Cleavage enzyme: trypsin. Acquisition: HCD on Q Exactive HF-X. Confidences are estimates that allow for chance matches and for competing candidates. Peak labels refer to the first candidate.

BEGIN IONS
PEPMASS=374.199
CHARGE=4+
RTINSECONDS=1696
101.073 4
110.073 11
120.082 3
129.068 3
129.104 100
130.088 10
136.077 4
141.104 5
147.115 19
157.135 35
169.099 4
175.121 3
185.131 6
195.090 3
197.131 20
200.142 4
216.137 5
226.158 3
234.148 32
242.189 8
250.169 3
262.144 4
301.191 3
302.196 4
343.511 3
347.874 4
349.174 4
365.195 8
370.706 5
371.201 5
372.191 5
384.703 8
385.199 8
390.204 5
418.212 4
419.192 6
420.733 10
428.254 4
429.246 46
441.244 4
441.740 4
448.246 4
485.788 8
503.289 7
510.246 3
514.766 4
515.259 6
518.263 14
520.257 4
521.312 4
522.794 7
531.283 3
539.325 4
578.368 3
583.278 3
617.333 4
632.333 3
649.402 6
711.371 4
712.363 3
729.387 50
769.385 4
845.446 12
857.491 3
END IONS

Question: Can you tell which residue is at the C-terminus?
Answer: K, lysine.

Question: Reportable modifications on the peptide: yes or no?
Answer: Yes, the peptide bears oxidation on M9.

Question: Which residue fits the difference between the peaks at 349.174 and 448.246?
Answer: A difference of 99.072 is observed; it matches valine (V), residue mass 99.068.

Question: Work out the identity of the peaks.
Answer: {"y1": 147.12, "y2": 234.15, "y3": 349.17, "y4": 448.25, "y9 2+": 520.26, "y11 3+": 418.21, "y1-H2O": 129.10, "y1-NH3": 130.09, "y2-H2O": 216.14, "y5-CH4SO": 531.28, "b7-NH3": 769.39, "b7-H2O 2+": 384.70, "b7-NH3 2+": 385.20, "b8-H2O 2+": 441.24, "b8-NH3 2+": 441.74, "b9-H2O 2+": 514.77, "b9-NH3 2+": 515.26, "a1": 101.07, "immonium H": 110.07}

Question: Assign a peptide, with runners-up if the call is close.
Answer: QLVNHGHIM[Oxidation]VDSK (0.99)

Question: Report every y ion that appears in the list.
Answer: y1, y2, y3, y4, y9 and y11.

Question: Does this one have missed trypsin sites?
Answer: No, none.

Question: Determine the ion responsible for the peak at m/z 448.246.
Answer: The ion observed at m/z 448.246 is y4. It represents the last 4 residues (VDSK), charge 1+.